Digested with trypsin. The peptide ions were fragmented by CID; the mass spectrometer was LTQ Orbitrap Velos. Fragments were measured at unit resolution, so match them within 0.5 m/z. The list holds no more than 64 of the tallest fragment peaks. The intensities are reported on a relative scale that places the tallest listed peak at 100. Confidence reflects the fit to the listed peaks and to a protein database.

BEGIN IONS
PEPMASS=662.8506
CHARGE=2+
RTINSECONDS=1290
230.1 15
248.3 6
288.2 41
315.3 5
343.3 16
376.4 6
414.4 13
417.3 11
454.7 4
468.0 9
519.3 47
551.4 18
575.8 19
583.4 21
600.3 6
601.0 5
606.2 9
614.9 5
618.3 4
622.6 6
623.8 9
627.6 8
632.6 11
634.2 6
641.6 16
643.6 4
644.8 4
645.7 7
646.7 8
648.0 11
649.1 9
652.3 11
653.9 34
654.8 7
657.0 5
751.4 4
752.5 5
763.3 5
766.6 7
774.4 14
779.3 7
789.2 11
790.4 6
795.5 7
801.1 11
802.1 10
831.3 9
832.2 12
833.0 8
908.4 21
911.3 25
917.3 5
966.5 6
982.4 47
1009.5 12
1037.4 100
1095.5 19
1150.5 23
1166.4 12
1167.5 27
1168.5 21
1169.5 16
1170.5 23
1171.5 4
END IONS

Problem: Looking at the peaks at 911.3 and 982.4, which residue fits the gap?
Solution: Between the peaks lies a gap of 71.1, matching alanine (A), for which the residue mass is 71.0.

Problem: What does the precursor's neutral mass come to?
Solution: From (m/z − 1.00728) × 2 we get 1323.687 Da.

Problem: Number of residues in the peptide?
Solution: The peptide has 8 residues.

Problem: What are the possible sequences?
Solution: [TMT6plex]-LAHC[Nethylmaleimide]EELR - confident

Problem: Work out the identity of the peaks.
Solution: 288.2 [y2]; 315.3 [a1]; 343.3 [b1]; 414.4 [b2]; 417.3 [y3]; 454.7 [b5 2+]; 519.3 [b6 2+]; 551.4 [b3]; 575.8 [b7 2+]; 653.9 [parent-H2O 2+]; 751.4 [a4]; 774.4 [y5]; 779.3 [b4]; 908.4 [b5]; 911.3 [y6]; 982.4 [y7]; 1009.5 [a6]; 1037.4 [b6]; 1150.5 [b7]

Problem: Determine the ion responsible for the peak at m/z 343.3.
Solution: m/z 343.3, ion b1, the first residue (L), charge 1+.